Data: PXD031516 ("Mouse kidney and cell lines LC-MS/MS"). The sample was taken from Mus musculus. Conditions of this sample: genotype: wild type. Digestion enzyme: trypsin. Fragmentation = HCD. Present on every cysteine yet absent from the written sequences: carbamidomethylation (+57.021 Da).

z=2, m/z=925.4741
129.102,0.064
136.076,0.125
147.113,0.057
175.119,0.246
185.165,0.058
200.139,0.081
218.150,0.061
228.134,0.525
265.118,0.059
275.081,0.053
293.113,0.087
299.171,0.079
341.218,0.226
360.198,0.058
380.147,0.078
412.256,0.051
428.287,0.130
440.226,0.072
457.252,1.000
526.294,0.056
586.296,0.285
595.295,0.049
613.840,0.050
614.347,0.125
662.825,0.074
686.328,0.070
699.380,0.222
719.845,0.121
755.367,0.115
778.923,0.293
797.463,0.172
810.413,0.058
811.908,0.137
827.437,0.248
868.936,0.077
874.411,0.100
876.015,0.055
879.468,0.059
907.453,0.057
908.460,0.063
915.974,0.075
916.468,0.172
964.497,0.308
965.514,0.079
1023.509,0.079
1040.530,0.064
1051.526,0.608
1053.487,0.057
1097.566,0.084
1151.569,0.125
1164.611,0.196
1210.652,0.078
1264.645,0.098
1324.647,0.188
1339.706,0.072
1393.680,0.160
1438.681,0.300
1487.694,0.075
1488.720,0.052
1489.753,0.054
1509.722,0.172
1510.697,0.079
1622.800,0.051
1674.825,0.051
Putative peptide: INLANCISHQIEPANR
P(correct): 0.99
Formula: C77H128N26O25S | Calculated mass: 1848.9265 Da | Precursor mass error: +3.9 ppm | Backbone bonds with an ion: 14 of 15 | Observed mass: 1848.934 Da | Order taken from the database: A14-N15
Identified fragments: 175.119 (y1); 200.139 (a2); 228.134 (b2); 275.081 (NC internal); 299.171 (NLA internal); 341.218 (b3); 360.198 (y3); 412.256 (b4); 440.226 (y4-NH3); 457.252 (y4); 526.294 (b5); 586.296 (y5); 662.825 (y11^2+); 686.328 (b6); 699.380 (y6); 719.845 (y12^2+); 755.367 (y13^2+); 810.413 (y7-NH3); 811.908 (y14^2+); 827.437 (y7); 868.936 (y15^2+); 916.468 (precursor-H2O^2+); 964.497 (y8); 1023.509 (b9); 1051.526 (y9); 1151.569 (b10); 1164.611 (y10); 1264.645 (b11); 1324.647 (y11); 1393.680 (b12); 1438.681 (y12); 1509.722 (y13); 1622.800 (y14)